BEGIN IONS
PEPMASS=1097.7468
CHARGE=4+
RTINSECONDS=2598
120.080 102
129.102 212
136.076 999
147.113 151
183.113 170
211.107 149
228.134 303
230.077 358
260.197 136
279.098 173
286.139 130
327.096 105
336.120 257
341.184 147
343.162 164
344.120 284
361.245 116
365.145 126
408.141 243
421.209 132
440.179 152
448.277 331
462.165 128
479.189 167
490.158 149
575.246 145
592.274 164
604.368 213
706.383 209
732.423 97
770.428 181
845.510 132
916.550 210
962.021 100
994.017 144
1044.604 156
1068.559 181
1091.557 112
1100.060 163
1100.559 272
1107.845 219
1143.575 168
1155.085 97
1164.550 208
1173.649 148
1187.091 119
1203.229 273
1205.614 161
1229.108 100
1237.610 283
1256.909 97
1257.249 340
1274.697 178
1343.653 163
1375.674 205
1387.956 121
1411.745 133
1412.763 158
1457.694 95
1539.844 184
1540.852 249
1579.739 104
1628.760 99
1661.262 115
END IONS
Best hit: INDGGYYDGLYDEYFETSSPDKGM[+15.9949]N[+0.9840]KHTEQALQGVSTLK
Assignment confidence: highly likely, 95%
Modifications: oxidation on M24 and deamidation on N25 | Formula: C191H283N47O70S | Precursor error: -3.9 ppm | Matched intensity: 74% | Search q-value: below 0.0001 | Measured neutral mass: 4386.958 Da
Assigned peaks: 147.113: y1; 260.197: y2; 361.245: y3; 448.277: y4; 604.368: y6; 732.423: y7; 845.510: y8; 916.550: y9; 1044.604: y10; 1173.649: y11; 1274.697: y12; 1411.745: y13; 706.383: y13 2+; 1539.844: y14; 770.428: y14 2+; 994.017: y18 2+; 1100.060: y20 2+; 1143.575: y21 2+; 1187.091: y22 2+; 1237.610: y23 2+; 1375.674: y25 2+; 1256.909: y33 3+; 228.134: b2; 343.162: b3; 129.102: y1-H2O; 962.021: y18-CH4SO 2+; 1155.085: y22-CH4SO 2+; 1205.614: y23-CH4SO 2+; 1229.108: y23-NH3 2+; 211.107: b2-NH3; 440.179: b5-NH3; 230.077: internal-ND; 279.098: internal-YD; 286.139: internal-DGL; 336.120: internal-YDG; 341.184: internal-PDK; 344.120: internal-NDGG; 408.141: internal-YDE; 120.080: immonium F; 136.076: immonium Y; 1100.559: y20 2+ M+1; 1257.249: y33 3+ M+1; 1540.852: y14 M+1

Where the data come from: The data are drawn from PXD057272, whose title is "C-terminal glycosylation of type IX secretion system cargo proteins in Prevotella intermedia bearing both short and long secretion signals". The sample was sourced from Prevotella intermedia ATCC 25611 = DSM 20706. Conditions of this sample: strain: ATCC 25611; medium: brain-heart infusion and tryptic soy broth with hemin, vitamin K and cysteine; time: 24 h growth. The sample was digested using trypsin. Spectra were acquired on Orbitrap Fusion Lumos.